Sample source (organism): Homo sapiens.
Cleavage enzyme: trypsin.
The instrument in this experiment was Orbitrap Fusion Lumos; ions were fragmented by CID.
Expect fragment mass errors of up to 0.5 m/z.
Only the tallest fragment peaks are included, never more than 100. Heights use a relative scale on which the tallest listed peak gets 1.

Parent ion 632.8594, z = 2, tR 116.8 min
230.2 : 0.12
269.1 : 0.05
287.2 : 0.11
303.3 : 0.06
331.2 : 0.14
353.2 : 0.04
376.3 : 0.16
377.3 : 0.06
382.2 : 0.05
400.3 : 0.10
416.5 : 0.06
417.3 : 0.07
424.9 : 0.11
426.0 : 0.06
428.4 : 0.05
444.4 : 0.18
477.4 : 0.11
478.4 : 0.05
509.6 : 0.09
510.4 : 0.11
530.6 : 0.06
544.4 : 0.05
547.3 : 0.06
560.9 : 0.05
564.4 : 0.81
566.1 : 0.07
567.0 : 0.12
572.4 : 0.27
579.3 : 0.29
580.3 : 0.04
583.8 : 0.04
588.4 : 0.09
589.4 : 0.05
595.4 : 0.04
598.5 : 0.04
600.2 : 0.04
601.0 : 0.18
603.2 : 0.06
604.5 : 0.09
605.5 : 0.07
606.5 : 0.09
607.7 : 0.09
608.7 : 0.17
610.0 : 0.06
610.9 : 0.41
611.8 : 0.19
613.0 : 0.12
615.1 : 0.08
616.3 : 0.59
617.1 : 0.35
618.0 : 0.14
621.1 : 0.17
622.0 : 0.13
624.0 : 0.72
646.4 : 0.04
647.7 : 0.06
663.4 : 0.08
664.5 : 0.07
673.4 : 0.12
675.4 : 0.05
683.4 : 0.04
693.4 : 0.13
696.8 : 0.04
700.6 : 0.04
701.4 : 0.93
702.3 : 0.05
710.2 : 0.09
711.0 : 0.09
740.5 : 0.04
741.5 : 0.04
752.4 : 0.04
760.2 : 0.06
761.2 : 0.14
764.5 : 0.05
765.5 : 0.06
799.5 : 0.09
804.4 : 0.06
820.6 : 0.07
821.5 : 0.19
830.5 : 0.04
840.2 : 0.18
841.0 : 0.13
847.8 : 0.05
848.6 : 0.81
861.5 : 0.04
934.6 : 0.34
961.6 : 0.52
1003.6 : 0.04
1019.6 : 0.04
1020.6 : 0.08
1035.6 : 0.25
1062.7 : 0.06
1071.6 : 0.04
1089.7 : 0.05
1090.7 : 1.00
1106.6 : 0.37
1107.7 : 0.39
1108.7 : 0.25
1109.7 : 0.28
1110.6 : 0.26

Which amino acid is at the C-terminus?
The residue is arginine (R).

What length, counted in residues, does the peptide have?
The peptide is 8 residues long.

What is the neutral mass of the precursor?
1263.704 Da = 2 × (m/z − 1.00728).

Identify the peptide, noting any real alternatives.
- [+229.1629]-TLQEFLER: secure

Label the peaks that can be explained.
* 287.2 = y2-NH3
* 303.3 = a1
* 331.2 = b1
* 400.3 = y3-NH3
* 416.5 = a2
* 417.3 = y3
* 444.4 = b2
* 544.4 = a3
* 547.3 = y4-NH3
* 564.4 = y4
* 572.4 = b3
* 624.0 = precursor-H2O++
* 673.4 = a4
* 675.4 = y5-H2O
* 683.4 = b4-H2O
* 693.4 = y5
* 701.4 = b4
* 702.3 = b4 M+1
* 804.4 = y6-NH3
* 820.6 = a5
* 821.5 = y6
* 830.5 = b5-H2O
* 848.6 = b5
* 934.6 = y7
* 961.6 = b6
* 1062.7 = a7
* 1090.7 = b7

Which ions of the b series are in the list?
b1, b2, b3, b4, b5, b6 and b7.